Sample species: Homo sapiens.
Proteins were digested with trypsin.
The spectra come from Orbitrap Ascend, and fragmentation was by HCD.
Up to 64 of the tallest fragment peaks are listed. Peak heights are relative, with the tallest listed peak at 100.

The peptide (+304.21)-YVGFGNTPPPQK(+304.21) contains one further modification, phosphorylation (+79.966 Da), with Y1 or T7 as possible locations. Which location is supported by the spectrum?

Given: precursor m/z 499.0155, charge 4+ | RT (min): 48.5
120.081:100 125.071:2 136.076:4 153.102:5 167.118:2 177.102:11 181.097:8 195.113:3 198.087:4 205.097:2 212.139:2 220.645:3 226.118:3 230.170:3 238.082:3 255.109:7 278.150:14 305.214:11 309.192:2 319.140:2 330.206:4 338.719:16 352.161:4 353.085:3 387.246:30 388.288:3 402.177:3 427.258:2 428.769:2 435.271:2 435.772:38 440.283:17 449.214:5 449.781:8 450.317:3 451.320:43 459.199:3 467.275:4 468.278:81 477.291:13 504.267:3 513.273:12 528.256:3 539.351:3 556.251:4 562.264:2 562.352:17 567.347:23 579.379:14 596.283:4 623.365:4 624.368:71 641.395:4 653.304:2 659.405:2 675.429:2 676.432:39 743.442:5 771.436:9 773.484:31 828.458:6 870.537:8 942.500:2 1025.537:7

It is T7, and not Y1, that fits b1 at 468.278, b2 at 567.347 and b3 at 624.368. It sits on T7: (+304.21)-YVGFGNT(+79.97)PPPQK(+304.21).

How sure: 99%
Ions assigned: {"120.081": "immonium F", "136.076": "immonium Y", "167.118": "PP-CO internal", "177.102": "GF-CO internal", "195.113": "PP internal", "205.097": "GF internal", "226.118": "PQ internal", "305.214": "whole tag", "319.140": "FGN internal", "330.206": "y3-NH3 2+", "338.719": "y3 2+", "353.085": "GNT(+79.97) internal", "387.246": "y4 2+", "427.258": "y5-NH3 2+", "435.772": "y5 2+", "440.283": "a1", "451.320": "y1", "468.278": "b1", "477.291": "y6-H3PO4 2+", "539.351": "a2", "562.352": "y2-NH3", "567.347": "b2", "579.379": "y2", "624.368": "b3", "659.405": "y3-NH3", "676.432": "y3", "743.442": "a4", "771.436": "b4", "773.484": "y4", "828.458": "b5", "870.537": "y5", "942.500": "b6", "1025.537": "b7-H3PO4"}